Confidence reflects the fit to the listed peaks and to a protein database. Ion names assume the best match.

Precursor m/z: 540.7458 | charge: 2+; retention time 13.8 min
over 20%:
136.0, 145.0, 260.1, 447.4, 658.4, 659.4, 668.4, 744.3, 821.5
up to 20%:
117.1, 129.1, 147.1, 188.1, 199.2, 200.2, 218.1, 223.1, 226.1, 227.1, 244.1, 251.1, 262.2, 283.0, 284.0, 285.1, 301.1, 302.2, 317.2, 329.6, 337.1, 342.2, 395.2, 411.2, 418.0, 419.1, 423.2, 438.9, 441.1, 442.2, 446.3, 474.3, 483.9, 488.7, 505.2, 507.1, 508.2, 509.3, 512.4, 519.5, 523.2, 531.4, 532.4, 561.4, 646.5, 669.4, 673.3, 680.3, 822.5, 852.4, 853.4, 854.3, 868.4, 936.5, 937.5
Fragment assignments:
ion	m/z
y1	147.1
y2	218.1
y3	317.2
y4	446.3
y5	561.4
y6	658.4
y6++	329.6
y7	821.5
y7++	411.2
y8	936.5
b2	145.0
b3	260.1
b4	423.2
y1-H2O	129.1
a2	117.1
a4	395.2
imm Y	136.0
y6 M+1	659.4
y7 M+1	822.5
y8 M+1	937.5
Proposed peptides:
1. SGDYPDEVAK (confidence 99%)
Chemical formula: C46H69N11O19; Precursor mass error: -0.1 ppm; Bonds covered: 8 of 9; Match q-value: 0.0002; Species: Ruminiclostridium cellulolyticum; Observed mass: 1079.477 Da

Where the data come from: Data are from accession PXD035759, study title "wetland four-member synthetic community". Sample details: organism: Ruminiclostridium cellulolyticum + Desulfovibrio vulgaris + Methanospirillum hungatei + Methanosaeta concilii; strain: H10 + Hildenborough + JF-1 + GP6; material: cells (quad-culture cell pellet); medium: modified VM medium with 10 g/L cellulose. Proteolysis was carried out with trypsin. Spectra were recorded on LTQ Orbitrap Elite using HCD fragmentation. Fragment m/z values are accurate only to about 0.5.